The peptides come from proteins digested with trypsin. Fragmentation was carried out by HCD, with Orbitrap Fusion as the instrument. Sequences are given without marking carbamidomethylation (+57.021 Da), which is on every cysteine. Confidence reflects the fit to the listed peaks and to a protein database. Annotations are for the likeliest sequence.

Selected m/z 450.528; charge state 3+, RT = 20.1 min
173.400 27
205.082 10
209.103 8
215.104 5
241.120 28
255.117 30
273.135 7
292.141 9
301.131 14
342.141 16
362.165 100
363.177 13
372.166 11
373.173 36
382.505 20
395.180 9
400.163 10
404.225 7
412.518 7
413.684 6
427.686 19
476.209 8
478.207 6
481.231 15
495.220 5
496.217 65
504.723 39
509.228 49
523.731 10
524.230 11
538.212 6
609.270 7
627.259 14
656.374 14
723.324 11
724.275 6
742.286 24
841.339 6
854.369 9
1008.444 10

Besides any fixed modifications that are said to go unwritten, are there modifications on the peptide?
No, there is none to report.

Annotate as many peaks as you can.
* 362.17 = b6++
* 496.22 = y5+
* 509.23 = b4+
* 504.72 = b9++
* 255.12 = b4++
* 742.29 = y7+
* 427.69 = b7++
* 342.14 = y3+
* 481.23 = a4+
* 301.13 = b2+
* 627.26 = y6+
* 363.18 = int. PGHA
* 372.17 = b3+
* 723.32 = b6+
* 1008.44 = b9+
* 205.08 = y2+
* 854.37 = b7+
* 292.14 = int. PGH
* 476.21 = b8++
* 209.10 = int. AH
* 273.14 = a2+
* 478.21 = y5-H2O+
* 724.28 = y7-H2O+
* 215.10 = int. VD

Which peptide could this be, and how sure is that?
- HYAHVDMPGHAD [almost certain, 99%]

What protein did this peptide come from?
Elongation factor Tu (tuf, A0A0D8FWX0), residues 77 to 88.

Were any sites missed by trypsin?
Count: 0.